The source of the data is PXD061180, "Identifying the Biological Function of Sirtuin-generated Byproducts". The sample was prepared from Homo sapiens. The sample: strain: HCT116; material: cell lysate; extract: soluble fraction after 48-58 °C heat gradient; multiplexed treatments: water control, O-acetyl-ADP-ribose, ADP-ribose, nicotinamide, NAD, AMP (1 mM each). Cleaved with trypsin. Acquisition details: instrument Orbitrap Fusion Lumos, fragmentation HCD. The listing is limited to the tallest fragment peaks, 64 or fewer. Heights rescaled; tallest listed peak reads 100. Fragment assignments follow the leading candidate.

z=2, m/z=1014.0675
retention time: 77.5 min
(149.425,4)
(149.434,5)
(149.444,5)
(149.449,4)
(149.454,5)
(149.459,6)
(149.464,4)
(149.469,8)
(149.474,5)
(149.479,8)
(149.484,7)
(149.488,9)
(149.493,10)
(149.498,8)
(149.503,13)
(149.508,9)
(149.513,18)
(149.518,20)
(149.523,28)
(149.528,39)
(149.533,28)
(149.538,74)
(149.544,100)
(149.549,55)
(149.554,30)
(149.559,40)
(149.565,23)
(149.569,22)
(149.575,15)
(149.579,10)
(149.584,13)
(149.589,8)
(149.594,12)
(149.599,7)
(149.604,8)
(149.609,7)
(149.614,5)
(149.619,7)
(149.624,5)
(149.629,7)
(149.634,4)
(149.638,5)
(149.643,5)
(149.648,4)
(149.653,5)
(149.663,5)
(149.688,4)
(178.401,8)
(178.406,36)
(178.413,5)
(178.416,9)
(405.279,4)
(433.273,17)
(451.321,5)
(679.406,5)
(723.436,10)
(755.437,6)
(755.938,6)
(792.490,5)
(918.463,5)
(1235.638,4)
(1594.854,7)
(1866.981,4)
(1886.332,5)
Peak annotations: b1 433.273, y12 1594.854, y5 792.490, y4 679.406, b5 918.463, y1 451.321, b8 1235.638, a1 405.279
Matches:
  [TMTpro]-QPWSDFAVLNGGK[TMTpro] (prob. 90%)
Modifications: a TMTpro tag on the N-terminus and a TMTpro tag on K13
Formula: C81[13C]14H145N19[15N]4O25
Calculated mass: 2026.1133 Da
Matched intensity: 6%
Bonds covered: 5 of 12
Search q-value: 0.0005